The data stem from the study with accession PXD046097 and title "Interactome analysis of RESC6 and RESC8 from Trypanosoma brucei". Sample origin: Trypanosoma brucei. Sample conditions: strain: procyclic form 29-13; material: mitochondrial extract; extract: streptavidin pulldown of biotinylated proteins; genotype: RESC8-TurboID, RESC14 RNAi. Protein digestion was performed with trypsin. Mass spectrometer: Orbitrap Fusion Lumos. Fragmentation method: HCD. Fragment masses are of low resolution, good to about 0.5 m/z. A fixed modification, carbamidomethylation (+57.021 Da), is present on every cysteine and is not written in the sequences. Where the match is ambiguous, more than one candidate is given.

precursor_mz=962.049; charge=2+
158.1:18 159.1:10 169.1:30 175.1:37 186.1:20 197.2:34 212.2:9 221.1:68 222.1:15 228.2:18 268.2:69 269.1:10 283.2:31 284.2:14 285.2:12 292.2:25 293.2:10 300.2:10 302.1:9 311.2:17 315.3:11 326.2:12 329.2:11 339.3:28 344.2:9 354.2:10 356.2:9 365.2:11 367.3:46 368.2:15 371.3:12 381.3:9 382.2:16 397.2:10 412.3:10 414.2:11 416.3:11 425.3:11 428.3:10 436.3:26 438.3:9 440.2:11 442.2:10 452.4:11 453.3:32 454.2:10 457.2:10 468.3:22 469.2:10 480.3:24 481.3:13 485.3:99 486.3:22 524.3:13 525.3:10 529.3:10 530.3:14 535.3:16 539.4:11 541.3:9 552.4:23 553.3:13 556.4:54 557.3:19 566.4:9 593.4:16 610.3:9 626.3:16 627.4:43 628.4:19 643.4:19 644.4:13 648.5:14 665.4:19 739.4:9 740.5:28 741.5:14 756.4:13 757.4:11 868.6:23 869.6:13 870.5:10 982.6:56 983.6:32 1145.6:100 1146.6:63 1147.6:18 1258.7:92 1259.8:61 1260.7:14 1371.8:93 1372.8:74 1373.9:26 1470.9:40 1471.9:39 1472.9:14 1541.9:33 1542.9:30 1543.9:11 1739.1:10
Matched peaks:
y1 +R: 175.1
y4 +PNV: 485.3
y5 +A: 556.4
y6 +A: 627.4
y7 +L: 740.5
y8 +Q: 868.6
y9 +N: 982.6
y10 +Y: 1145.6
y11 +L: 1258.7
y12 +L: 1371.8
y13 +V: 1470.9
y14 +A: 1541.9
b2 +NA: 186.1
b3 +P: 283.2
b4 +V: 382.2
b5 +A: 453.3
b6 +V: 552.4
b7 +L: 665.4
y3-NH3: 371.3
y4-NH3: 468.3
y6-NH3: 610.3
b2-NH3: 169.1
b4-NH3: 365.2
b5-NH3: 436.3
b6-NH3: 535.3
a4: 354.2
a5: 425.3
a6: 524.3
a2 or y1-NH3: 158.1
b5 iso1: 454.2
y4 iso1: 486.3
y5 iso1: 557.3
y6 iso1: 628.4
y7 iso1: 741.5
y9 iso1: 983.6
y10 iso1: 1146.6
y11 iso1: 1259.8
y12 iso1: 1372.8
y13 iso1: 1471.9
y14 iso1: 1542.9
Best match: NAPVAVLLYNQLAAPNVR [almost certain]
Mods: none
Formula: C87H143N25O24
Theoretical neutral mass: 1922.0738 Da
Intensity explained: 60%
Cleavages seen: 14 of 17
Protein: Uncharacterized protein (25N14.160, Q586K1)
Location: 560-577